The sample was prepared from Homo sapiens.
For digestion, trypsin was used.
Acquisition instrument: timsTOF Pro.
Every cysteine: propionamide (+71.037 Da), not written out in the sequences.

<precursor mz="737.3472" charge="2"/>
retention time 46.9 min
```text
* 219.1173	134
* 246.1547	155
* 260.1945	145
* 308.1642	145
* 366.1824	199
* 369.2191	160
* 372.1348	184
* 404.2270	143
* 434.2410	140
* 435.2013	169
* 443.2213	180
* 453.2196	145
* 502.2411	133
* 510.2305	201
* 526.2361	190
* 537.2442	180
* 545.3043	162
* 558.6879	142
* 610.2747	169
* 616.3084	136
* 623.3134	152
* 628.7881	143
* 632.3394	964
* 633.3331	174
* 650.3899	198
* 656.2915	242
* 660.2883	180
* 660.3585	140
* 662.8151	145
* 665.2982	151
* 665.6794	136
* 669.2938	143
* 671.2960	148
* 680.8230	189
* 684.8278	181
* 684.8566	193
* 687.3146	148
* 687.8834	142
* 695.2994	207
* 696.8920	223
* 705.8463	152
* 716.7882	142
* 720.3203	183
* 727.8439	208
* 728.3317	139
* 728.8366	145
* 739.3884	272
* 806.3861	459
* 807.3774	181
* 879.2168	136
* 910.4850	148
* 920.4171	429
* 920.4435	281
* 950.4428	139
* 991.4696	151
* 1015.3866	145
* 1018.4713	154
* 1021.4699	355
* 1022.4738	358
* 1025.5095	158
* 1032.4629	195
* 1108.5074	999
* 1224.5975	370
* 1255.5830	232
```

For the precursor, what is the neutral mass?
Mass (neutral) 1472.680 Da, computed as (m/z − 1.00728) × 2.

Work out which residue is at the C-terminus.
R, that is, arginine.

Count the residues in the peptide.
Residues: 13.

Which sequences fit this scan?
  AFFSTNCVEGTAR | confident, 99%

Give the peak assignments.
1108.5074,y10
632.3394,y6
806.3861,y7
920.4171,y8
1022.4738,y9 isotope
1021.4699,y9
1255.5830,y11
366.1824,b3
435.2013,b4-H2O
246.1547,y2
308.1642,y6-NH3++
453.2196,b4
728.8366,precursor-NH3++
404.2270,y4
728.3317,precursor-H2O++
502.2411,y9-H2O++

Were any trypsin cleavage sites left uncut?
No missed cleavages.

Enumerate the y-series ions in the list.
y2, y4, y6, y7, y8, y9, y10 and y11.

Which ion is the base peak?
m/z 1108.5074 is labelled y10, which refers to the last 10 residues (STNCVEGTAR), charge 1+.

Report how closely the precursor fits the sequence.
m/z calculated: 737.3432. Resulting error: +5.4 ppm.